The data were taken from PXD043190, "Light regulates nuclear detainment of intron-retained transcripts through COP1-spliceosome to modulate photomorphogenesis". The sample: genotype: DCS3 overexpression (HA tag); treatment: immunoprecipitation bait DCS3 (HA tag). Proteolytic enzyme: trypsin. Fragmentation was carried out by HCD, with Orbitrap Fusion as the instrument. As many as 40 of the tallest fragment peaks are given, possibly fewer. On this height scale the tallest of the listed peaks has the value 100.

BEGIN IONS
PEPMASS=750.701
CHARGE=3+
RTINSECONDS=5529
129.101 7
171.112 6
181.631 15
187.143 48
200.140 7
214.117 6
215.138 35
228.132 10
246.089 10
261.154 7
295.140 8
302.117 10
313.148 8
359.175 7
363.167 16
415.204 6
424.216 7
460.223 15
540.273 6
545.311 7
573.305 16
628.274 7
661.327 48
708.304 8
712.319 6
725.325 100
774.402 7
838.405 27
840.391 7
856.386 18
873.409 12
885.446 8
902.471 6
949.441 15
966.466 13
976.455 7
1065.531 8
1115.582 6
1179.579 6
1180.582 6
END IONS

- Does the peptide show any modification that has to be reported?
  Yes, it carries oxidation on M17.

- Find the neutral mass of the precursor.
  Using (m/z − 1.00728) × 3, the mass is 2249.081 Da.

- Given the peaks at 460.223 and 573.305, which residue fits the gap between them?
  Taking the difference yields 113.082, in agreement with leucine or isoleucine (L/I), residue mass 113.084.

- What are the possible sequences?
  TLMNIADNPTNVQLPGM[Oxidation]YNK (98%)

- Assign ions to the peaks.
  y1-18 129.101, a2 187.143, int NI-28 200.140, int NV 214.117, b2 215.138, int NI 228.132, int MN 246.089, y2 261.154, int NPT-18 295.140, int PGM[Oxidation] 302.117, int NPT 313.148, int LMN 359.175, y6^2 363.167, y3 424.216, b4 460.223, int PTNVQ 540.273, a5 545.311, b5 573.305, y5 628.274, y6-64 661.327, y6-17 708.304, y6 725.325, y7 838.405, b8-17 856.386, b8 873.409, y8-64 902.471, y8-17 949.441, y8 966.466, y9 1065.531, y10-64 1115.582, y10 1179.579, y10 M+1 1180.582

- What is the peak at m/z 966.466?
  m/z 966.466 is due to y8, that is, the last 8 residues (QLPGMYNK), charge 1+.

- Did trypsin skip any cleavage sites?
  No site was missed.

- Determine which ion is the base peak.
  The peak at m/z 725.325 is the ion y6, which here means the last 6 residues (PGMYNK), charge 1+.

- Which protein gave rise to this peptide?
  Ribulose bisphosphate carboxylase/oxygenase activase, chloroplastic (RCA, P10896), residues 253 to 272; it is shared, with other genes numbering 1.